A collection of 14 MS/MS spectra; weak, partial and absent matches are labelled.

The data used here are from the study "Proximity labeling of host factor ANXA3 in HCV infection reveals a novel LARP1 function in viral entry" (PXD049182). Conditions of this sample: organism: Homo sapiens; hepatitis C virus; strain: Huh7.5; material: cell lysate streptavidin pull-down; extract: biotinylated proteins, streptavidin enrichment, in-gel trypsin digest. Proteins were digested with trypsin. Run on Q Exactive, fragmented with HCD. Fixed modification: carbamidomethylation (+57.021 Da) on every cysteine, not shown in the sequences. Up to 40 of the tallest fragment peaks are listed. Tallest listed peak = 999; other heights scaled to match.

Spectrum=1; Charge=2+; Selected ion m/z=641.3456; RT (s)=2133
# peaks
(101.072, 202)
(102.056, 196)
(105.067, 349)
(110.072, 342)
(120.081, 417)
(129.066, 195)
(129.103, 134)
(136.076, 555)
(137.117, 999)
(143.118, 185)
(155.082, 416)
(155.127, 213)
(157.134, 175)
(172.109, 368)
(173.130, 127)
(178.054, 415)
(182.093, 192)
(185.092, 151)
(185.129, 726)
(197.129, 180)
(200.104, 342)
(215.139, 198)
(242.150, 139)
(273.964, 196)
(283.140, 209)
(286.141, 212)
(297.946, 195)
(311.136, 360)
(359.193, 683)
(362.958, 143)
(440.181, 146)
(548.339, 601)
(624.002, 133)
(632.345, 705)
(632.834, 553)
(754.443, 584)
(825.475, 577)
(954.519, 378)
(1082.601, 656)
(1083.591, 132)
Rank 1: QAGAEALSQAVAR[Label:13C(6)15N(4)], probability 0.85; another sequence or form, probability 0.15
Mods: a heavy SILAC label on R13; Matched intensity: 46%; Bond coverage: 5 of 12; Observed mass: 1280.677 Da
Explained peaks:
- 185.129: y1 +R[Label:13C(6)15N(4)]
- 754.443: y7
- 825.475: y8 +A
- 954.519: y9 +E
- 1082.601: y11 +GA
- 200.104: b2 +QA
- 182.093: b2-H2O
- 311.136: b4-NH3
- 440.181: b5-NH3
- 101.072: a1
- 172.109: a2
- 632.345: prec-H2O^2
- 632.834: prec-NH3^2
- 129.066: int(AG)
- 242.150: int(AVA)
- 102.056: E immonium

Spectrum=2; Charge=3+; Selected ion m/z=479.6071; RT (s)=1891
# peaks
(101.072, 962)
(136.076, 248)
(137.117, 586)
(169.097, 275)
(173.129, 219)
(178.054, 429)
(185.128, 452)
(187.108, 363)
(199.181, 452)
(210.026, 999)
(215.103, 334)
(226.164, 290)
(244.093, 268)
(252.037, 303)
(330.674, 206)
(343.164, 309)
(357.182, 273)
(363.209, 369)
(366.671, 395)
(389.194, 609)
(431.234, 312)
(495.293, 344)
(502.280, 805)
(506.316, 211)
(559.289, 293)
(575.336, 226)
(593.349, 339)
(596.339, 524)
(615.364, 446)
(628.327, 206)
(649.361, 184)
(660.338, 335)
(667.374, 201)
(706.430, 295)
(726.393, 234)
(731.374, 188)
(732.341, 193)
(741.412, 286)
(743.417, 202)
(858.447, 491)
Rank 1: K[Label:13C(6)15N(2)]QQISLATQM[Oxidation]VR[Label:13C(6)15N(4)], probability 0.99
Mods: a heavy SILAC label on K1, oxidation on M10 and a heavy SILAC label on R12; Matched intensity: 35%; Bond coverage: 7 of 11; Observed mass: 1435.799 Da
Explained peaks:
- 185.128: y1 +R[Label:13C(6)15N(4)]
- 431.234: y3 +M[Oxidation]V
- 559.289: y4 +Q
- 660.338: y5 +T
- 330.674: y5^2
- 731.374: y6 +A
- 506.316: b4
- 593.349: b5 +S
- 706.430: b6 +L
- 495.293: y4-CH4SO
- 596.339: y5-CH4SO
- 667.374: y6-CH4SO
- 357.182: y6-H2O^2
- 575.336: b5-H2O
- 101.072: Q immonium

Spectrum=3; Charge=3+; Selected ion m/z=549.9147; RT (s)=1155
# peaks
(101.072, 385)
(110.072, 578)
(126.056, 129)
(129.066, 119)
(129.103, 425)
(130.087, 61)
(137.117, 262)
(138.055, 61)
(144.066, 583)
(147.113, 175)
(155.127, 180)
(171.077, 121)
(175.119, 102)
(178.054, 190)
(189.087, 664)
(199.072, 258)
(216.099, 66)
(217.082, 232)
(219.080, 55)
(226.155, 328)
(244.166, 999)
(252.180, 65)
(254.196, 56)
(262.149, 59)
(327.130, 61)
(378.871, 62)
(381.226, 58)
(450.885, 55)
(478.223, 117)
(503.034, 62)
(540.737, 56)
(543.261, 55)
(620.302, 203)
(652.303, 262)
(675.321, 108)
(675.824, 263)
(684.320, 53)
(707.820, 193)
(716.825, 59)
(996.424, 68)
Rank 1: DTQAM[Oxidation]KEM[Dioxidation]HFHPK, probability 0.85; another sequence or form, probability 0.15
Mods: oxidation on M5 and dioxidation on M8; Matched intensity: 63%; Bond coverage: 6 of 12; Observed mass: 1646.722 Da
Explained peaks:
- 147.113: y1 +K
- 244.166: y2 +P
- 381.226: y3 +H
- 543.261: y8^2
- 652.303: y10^2 +AM[Oxidation]
- 217.082: b2 +DT
- 129.103: y1-H2O
- 130.087: y1-NH3
- 226.155: y2-H2O
- 620.302: y10-CH4SO^2
- 707.820: y11-NH3^2
- 199.072: b2-H2O
- 327.130: b3-H2O
- 189.087: a2
- 219.080: int(AM[Oxidation])
- 101.072: Q immonium
- 110.072: H immonium

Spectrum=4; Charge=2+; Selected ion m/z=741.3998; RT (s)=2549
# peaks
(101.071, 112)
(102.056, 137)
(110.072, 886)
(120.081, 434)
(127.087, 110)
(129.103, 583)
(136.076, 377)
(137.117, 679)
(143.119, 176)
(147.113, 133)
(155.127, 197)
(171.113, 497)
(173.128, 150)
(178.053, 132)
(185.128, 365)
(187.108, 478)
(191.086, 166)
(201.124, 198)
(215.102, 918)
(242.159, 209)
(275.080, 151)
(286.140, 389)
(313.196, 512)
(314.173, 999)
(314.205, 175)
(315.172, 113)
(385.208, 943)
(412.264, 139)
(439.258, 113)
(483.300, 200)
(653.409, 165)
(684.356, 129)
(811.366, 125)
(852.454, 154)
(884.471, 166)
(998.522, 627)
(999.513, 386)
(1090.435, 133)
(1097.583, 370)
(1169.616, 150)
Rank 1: VDVAVNCAGIAVASK[Label:13C(6)15N(2)], probability 0.99
Mods: a heavy SILAC label on K15; Matched intensity: 65%; Bond coverage: 11 of 14; Observed mass: 1480.785 Da
Explained peaks:
- 155.127: y1 +K[Label:13C(6)15N(2)]
- 242.159: y2 +S
- 313.196: y3 +A
- 412.264: y4 +V
- 483.300: y5 +A
- 653.409: y7 +GI
- 884.471: y9 +CA
- 998.522: y10 +N
- 1097.583: y11 +V
- 215.102: b2 +VD
- 314.173: b3 +V
- 385.208: b4 +A
- 1169.616: b12
- 137.117: y1-H2O
- 811.366: b8-H2O
- 187.108: a2
- 143.119: int(VA-CO)
- 171.113: int(VA)
- 185.128: int(IA)
- 275.080: int(NC)
- 286.140: int(DVA)

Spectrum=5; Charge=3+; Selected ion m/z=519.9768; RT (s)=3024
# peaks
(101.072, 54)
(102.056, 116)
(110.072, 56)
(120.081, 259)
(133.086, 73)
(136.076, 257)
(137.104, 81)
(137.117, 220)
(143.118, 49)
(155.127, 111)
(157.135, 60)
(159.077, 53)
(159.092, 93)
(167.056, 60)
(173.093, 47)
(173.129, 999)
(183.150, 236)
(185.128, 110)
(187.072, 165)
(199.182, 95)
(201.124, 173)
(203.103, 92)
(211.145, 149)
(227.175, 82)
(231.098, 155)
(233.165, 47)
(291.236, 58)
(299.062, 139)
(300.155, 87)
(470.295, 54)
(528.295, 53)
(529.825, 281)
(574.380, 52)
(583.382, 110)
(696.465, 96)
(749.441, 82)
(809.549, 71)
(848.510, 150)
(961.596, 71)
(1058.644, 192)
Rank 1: SLGEIPIVESEIK[Label:13C(6)15N(2)]K[Label:13C(6)15N(2)], probability 0.99
Mods: a heavy SILAC label on K13 and a heavy SILAC label on K14; Matched intensity: 47%; Bond coverage: 7 of 13; Observed mass: 1556.909 Da
Explained peaks:
- 155.127: y1 +K[Label:13C(6)15N(2)]
- 291.236: y2 +K[Label:13C(6)15N(2)]
- 749.441: y6
- 848.510: y7 +V
- 961.596: y8 +I
- 1058.644: y9 +P
- 529.825: y9^2
- 201.124: b2 +SL
- 137.117: y1-H2O
- 173.129: a2
- 300.155: int(LGE)
- 102.056: E immonium

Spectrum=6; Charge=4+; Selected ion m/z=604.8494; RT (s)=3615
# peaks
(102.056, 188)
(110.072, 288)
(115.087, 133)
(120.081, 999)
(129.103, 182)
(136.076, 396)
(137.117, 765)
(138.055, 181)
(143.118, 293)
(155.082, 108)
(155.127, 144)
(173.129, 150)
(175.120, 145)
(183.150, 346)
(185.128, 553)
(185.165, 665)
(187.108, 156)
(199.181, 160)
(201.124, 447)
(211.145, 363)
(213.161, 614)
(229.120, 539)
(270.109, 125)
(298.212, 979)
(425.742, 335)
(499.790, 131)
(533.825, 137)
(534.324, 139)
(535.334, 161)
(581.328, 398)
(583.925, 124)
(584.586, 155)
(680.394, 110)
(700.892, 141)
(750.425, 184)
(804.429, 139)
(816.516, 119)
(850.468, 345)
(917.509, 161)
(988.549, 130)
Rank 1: AK[Label:13C(6)15N(2)]DIVPGDIVEIAVGDK[Label:13C(6)15N(2)]VPADIR[Label:13C(6)15N(4)], probability 0.90
Mods: a heavy SILAC label on K2, a heavy SILAC label on K17 and a heavy SILAC label on R23; Matched intensity: 30%; Bond coverage: 10 of 22; Observed mass: 2415.368 Da
Explained peaks:
- 185.128: y1 +R[Label:13C(6)15N(4)]
- 298.212: y2 +I
- 581.328: y5 +PAD
- 680.394: y6 +V
- 816.516: y7 +K[Label:13C(6)15N(2)]
- 988.549: y9 +GD
- 700.892: y13^2
- 750.425: y14^2 +V
- 535.334: b5
- 804.429: b8 +PGD
- 917.509: b9 +I
- 499.790: b10-H2O^2
- 270.109: int(PGD)
- 102.056: E immonium

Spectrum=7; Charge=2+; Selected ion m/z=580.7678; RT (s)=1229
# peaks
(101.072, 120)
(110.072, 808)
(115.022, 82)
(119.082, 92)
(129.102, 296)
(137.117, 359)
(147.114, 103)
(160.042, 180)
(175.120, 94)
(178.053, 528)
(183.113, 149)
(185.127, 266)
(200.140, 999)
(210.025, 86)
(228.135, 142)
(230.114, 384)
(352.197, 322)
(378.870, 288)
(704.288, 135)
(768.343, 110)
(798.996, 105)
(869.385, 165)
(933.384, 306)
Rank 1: NLTQDEM[Oxidation]QR[Label:13C(6)15N(4)], probability 0.50; another sequence or form, probability 0.50
Observed mass: 1159.521 Da
Explained peaks:
- 185.127: y1 +R[Label:13C(6)15N(4)]
- 704.288: y5
- 933.384: y7 +TQ
- 228.135: b2 +NL
- 200.140: a2
- 101.072: Q immonium

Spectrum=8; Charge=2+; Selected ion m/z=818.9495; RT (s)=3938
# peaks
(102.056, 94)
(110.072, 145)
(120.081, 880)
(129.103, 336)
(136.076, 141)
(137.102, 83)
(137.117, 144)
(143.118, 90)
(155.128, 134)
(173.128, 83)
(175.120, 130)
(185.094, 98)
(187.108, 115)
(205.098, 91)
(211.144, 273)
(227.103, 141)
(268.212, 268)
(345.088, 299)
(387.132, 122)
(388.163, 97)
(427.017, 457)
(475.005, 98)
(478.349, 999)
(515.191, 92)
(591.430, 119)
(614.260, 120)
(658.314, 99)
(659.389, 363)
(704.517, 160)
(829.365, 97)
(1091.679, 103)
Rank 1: FGDPECQVILPLLK[Label:13C(6)15N(2)], probability 0.99
Mods: a heavy SILAC label on K14; Matched intensity: 65%; Bond coverage: 8 of 13; Observed mass: 1635.884 Da
Explained peaks:
- 155.128: y1 +K[Label:13C(6)15N(2)]
- 268.212: y2 +L
- 478.349: y4 +PL
- 591.430: y5 +L
- 704.517: y6 +I
- 1091.679: y9 +CQV
- 659.389: y11^2 +PE
- 205.098: b2 +FG
- 137.117: y1-H2O
- 211.144: int(LP)
- 227.103: int(PE)
- 387.132: int(PEC)
- 388.163: int(CQV)
- 515.191: int(PECQ)
- 614.260: int(PECQV)
- 102.056: E immonium
- 120.081: F immonium

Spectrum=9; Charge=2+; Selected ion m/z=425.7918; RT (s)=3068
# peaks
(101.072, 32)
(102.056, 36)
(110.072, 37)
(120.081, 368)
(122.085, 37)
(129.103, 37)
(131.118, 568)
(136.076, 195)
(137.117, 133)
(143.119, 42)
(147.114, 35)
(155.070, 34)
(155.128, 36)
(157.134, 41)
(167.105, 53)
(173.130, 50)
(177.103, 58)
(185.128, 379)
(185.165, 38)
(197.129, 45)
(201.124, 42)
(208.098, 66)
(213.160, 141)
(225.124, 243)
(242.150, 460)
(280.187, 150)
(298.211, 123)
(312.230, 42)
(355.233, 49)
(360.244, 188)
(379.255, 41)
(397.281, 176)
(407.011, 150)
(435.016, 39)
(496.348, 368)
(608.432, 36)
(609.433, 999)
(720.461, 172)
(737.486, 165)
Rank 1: LQLVVLR[Label:13C(6)15N(4)], probability 0.99
Mods: a heavy SILAC label on R7; Matched intensity: 57%; Bond coverage: 6 of 6; Observed mass: 849.569 Da
Explained peaks:
- 185.128: y1 +R[Label:13C(6)15N(4)]
- 298.211: y2 +L
- 397.281: y3 +V
- 496.348: y4 +V
- 609.433: y5 +L
- 737.486: y6 +Q
- 242.150: b2 +LQ
- 355.233: b3 +L
- 720.461: y6-NH3
- 225.124: b2-NH3
- 185.165: int(LV-CO)
- 213.160: int(LV)
- 312.230: int(LVV)
- 101.072: Q immonium

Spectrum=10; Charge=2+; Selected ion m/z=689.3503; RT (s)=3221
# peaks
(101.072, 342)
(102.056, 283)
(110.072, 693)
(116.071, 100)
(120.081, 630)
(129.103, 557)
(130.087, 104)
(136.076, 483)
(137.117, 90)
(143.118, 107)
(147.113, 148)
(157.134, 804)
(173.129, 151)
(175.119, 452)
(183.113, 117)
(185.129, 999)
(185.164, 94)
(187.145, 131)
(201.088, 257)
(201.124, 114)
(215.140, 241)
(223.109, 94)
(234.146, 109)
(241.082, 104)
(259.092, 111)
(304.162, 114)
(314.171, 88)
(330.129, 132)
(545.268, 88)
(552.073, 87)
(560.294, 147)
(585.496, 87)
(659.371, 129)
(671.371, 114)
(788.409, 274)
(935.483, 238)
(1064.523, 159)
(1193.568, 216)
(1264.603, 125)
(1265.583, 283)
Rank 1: IAEEFEVE[Methyl]LER, probability 0.80; IAEEFEVELE[Methyl]R, probability 0.05
Localization is not certain.
Observed mass: 1376.686 Da
Explained peaks (first sequence):
- 175.119: y1 +R
- 304.162: y2 +E
- 659.371: y5 +VE[Methyl]L
- 788.409: y6 +E
- 935.483: y7 +F
- 1064.523: y8 +E
- 1193.568: y9 +E
- 1264.603: y10 +A
- 185.129: b2 +IA
- 314.171: b3 +E
- 157.134: a2
- 201.088: int(AE)
- 241.082: int(EE-H2O)
- 259.092: int(EE)
- 330.129: int(AEE)
- 102.056: E immonium
- 120.081: F immonium

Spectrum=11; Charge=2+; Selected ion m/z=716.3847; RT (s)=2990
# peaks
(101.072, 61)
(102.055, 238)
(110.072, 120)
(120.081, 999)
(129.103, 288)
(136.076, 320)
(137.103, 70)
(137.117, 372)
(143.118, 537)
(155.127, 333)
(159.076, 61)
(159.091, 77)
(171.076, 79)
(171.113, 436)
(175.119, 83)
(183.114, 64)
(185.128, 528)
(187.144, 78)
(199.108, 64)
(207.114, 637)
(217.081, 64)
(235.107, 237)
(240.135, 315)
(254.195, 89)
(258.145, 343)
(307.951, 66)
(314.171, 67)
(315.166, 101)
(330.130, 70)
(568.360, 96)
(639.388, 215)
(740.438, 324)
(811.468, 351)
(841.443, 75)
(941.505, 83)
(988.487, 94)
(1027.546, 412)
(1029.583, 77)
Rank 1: GLSFSEATASNLVK[Label:13C(6)15N(2)], probability 0.99
Mods: a heavy SILAC label on K14; Matched intensity: 72%; Bond coverage: 9 of 13; Observed mass: 1430.755 Da
Explained peaks:
- 155.127: y1 +K[Label:13C(6)15N(2)]
- 254.195: y2 +V
- 568.360: y5 +SNL
- 639.388: y6 +A
- 740.438: y7 +T
- 811.468: y8 +A
- 1027.546: y10 +SE
- 171.113: b2 +GL
- 258.145: b3 +S
- 137.117: y1-H2O
- 240.135: b3-H2O
- 143.118: a2
- 159.076: int(AS)
- 207.114: int(SF-CO)
- 217.081: int(SE)
- 235.107: int(SF)
- 315.166: int(SNL)
- 102.055: E immonium
- 120.081: F immonium

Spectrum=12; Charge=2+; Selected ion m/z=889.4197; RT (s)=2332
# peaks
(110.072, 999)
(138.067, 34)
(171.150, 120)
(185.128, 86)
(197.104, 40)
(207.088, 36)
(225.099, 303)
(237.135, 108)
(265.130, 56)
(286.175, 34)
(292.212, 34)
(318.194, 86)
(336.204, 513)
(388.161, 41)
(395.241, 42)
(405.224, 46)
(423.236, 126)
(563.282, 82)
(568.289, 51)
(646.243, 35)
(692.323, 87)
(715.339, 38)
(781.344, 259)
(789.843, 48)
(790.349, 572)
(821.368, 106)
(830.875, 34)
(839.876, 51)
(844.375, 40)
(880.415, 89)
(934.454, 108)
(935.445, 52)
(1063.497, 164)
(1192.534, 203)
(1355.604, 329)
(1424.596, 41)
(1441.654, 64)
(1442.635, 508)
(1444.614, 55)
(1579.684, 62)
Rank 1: VVHSYEELEENYTR[Label:13C(6)15N(4)], probability 0.99
Mods: a heavy SILAC label on R14; Matched intensity: 93%; Bond coverage: 12 of 13; Observed mass: 1776.825 Da
Explained peaks:
- 185.128: y1 +R[Label:13C(6)15N(4)]
- 286.175: y2 +T
- 563.282: y4 +NY
- 692.323: y5 +E
- 821.368: y6 +E
- 934.454: y7 +L
- 1063.497: y8 +E
- 1192.534: y9 +E
- 1355.604: y10 +Y
- 1442.635: y11 +S
- 1579.684: y12 +H
- 790.349: y12^2
- 839.876: y13^2 +V
- 336.204: b3 +VVH
- 423.236: b4 +S
- 715.339: b6 +YE
- 844.375: b7 +E
- 781.344: y12-H2O^2
- 830.875: y13-H2O^2
- 318.194: b3-H2O
- 405.224: b4-H2O
- 568.289: b5-H2O
- 171.150: a2
- 395.241: a4
- 880.415: prec-H2O^2
- 197.104: int(HS-CO)
- 207.088: int(HS-H2O)
- 225.099: int(HS)
- 237.135: int(VH)
- 388.161: int(HSY)
- 110.072: H immonium

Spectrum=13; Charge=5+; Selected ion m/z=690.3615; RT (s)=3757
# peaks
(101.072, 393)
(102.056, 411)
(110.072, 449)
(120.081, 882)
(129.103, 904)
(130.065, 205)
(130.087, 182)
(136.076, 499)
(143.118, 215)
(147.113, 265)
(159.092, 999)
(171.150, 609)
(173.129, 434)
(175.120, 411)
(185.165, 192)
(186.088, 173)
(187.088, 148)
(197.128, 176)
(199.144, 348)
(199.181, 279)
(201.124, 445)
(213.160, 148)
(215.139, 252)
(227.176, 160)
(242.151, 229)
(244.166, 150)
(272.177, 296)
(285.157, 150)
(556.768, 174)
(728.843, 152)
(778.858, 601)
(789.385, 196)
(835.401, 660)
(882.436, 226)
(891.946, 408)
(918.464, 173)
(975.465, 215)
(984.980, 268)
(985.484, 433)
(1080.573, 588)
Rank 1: VVVRPVEDGEIQGVWLLTEVDHWNNEKER selected as M+2, probability 0.90
Mods: none; Matched intensity: 61%; Bond coverage: 10 of 28; Observed mass: 3446.771 Da (M+2 peak)
Explained peaks:
- 175.120: y1 +R
- 789.385: y6
- 975.465: y7 +W
- 556.768: y8^2 +H
- 778.858: y12^2
- 835.401: y13^2 +L
- 891.946: y14^2 +L
- 984.980: y15^2 +W
- 199.144: b2 +VV
- 1080.573: b10
- 171.150: a2
- 186.088: int(QG)
- 197.128: int(PV)
- 199.181: int(LL-CO)
- 215.139: int(LT)
- 227.176: int(LL)
- 242.151: int(IQ)
- 285.157: int(QGV)
- 101.072: Q immonium
- 102.056: E immonium
- 110.072: H immonium
- 159.092: W immonium
- 985.484: y15^2 M+1

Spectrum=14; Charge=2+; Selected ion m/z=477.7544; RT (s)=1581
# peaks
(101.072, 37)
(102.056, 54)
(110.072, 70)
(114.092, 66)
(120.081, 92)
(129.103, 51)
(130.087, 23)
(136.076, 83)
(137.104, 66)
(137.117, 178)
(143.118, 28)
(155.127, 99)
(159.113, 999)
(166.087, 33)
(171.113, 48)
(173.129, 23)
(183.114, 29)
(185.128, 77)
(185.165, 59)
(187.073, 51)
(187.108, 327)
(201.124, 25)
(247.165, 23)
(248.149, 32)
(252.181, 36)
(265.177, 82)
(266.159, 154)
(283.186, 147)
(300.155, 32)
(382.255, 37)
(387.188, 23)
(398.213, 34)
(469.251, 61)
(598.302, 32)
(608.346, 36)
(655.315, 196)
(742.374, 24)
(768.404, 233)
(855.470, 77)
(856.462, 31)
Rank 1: SVLGEADQK[Label:13C(6)15N(2)], probability 0.99
Mods: a heavy SILAC label on K9; Matched intensity: 72%; Bond coverage: 6 of 8; Observed mass: 953.494 Da
Explained peaks:
- 155.127: y1 +K[Label:13C(6)15N(2)]
- 283.186: y2 +Q
- 398.213: y3 +D
- 469.251: y4 +A
- 655.315: y6 +GE
- 768.404: y7 +L
- 187.108: b2 +SV
- 137.117: y1-H2O
- 265.177: y2-H2O
- 266.159: y2-NH3
- 159.113: a2
- 143.118: int(LG-CO)
- 171.113: int(LG)
- 187.073: int(GE)
- 300.155: int(LGE)
- 101.072: Q immonium
- 102.056: E immonium